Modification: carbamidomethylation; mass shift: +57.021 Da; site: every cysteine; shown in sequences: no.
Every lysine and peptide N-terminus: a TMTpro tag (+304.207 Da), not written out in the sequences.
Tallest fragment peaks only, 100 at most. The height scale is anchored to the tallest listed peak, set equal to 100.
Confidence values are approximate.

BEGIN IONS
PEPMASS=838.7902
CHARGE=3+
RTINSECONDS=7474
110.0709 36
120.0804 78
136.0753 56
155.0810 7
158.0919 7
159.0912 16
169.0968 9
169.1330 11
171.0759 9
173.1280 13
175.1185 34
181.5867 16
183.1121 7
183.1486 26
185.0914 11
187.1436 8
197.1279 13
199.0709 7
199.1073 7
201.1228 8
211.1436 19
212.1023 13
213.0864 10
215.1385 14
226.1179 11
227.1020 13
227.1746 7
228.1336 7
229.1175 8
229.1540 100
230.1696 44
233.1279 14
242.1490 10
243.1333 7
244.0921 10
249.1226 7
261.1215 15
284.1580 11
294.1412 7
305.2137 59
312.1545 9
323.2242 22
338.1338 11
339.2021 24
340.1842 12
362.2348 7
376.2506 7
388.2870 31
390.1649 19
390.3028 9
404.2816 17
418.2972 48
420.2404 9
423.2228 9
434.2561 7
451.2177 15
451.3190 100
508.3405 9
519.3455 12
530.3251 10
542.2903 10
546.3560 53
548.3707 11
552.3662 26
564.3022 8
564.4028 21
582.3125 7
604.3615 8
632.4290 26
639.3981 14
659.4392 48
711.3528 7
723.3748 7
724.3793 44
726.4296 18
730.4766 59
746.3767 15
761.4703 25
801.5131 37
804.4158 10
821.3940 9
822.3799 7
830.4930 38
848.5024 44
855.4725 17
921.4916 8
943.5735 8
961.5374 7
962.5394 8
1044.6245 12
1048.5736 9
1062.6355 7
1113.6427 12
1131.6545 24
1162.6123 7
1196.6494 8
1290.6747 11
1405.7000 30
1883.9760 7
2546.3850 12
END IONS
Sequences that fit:
1. LQIAACSNQDPLQGTTGLIPL, high
Theoretical neutral mass: 2513.3484 Da
Precursor error: +0.1 ppm
Cleavages seen: 11 of 20
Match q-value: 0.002
Source protein: Superoxide dismutase [Mn], mitochondrial (Sod2, P09671)
Position in protein: 159-179
Peptide ends: one end was not made by the enzyme
Order taken from the database: P11-I19, P20-L21
Assigned peaks:
229.1540,y_2
418.2972,b_1
546.3560,b_2
659.4392,b_3
730.4766,b_4
801.5131,b_5
961.5374,b_6
1048.5736,b_7
1162.6123,b_8
1290.6747,b_9
1405.7000,b_10
211.1436,y_2-18
390.3028,a_1
339.2021,internal PLQ
305.2137,tag ion
962.5394,b_6 iso1

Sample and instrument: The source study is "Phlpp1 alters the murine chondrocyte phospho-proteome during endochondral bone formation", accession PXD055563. This one is from Mus musculus. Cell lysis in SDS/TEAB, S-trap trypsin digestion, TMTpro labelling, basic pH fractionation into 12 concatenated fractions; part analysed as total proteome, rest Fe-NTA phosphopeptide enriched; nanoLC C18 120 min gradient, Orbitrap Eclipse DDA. Recorded for this sample: material: chondrocytes; extract: total protein (unenriched); fraction: 10. Protein digestion was performed with trypsin.